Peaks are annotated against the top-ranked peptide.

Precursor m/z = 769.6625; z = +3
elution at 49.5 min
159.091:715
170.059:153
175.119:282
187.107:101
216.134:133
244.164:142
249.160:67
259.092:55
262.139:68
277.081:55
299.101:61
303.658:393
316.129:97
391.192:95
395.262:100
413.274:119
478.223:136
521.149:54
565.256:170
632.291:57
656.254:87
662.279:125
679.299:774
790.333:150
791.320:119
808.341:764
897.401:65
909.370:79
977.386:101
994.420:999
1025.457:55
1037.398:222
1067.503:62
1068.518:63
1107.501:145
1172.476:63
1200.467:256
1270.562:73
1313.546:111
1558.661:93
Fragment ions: y(1) (175.119) | y(3) (391.192) | y(4) (478.223) | y(5) (565.256) | y(6) (679.299) | y(7) (808.341) | y(8) (994.420) | y(9) (1107.501) | y(10) (1270.562) | b(2) (216.134) | b(6) (632.291) | b(9) (1037.398) | b(10) (1200.467) | b(11) (1313.546) | y(6)-NH3 (662.279) | y(7)-H2O (790.333) | y(7)-NH3 (791.320) | y(8)-NH3 (977.386) | a(10) (1172.476) | int. EE (259.092) | int. WE (316.129) | int. DM[Oxidation]EE (521.149) | immonium W (159.091)
Peptide call: SKTEADM[Oxidation]EEYIWENSSSER - secure, 99%
Calculated mass: 2305.9645 Da | Explained intensity: 76% | Bonds covered: 11 of 18 | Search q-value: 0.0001 | Protein: Small ribosomal subunit protein mS35 (MRPS35, P82673)

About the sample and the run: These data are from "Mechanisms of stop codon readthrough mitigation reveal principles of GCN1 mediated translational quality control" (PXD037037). The study covers Caenorhabditis elegans and Homo sapiens. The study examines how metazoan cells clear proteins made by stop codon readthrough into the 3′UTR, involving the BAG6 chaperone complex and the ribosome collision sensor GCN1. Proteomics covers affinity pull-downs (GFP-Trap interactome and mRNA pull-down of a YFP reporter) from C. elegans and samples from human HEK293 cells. Proteins were cut into peptides with trypsin. Run on Q Exactive HF, fragmented with HCD.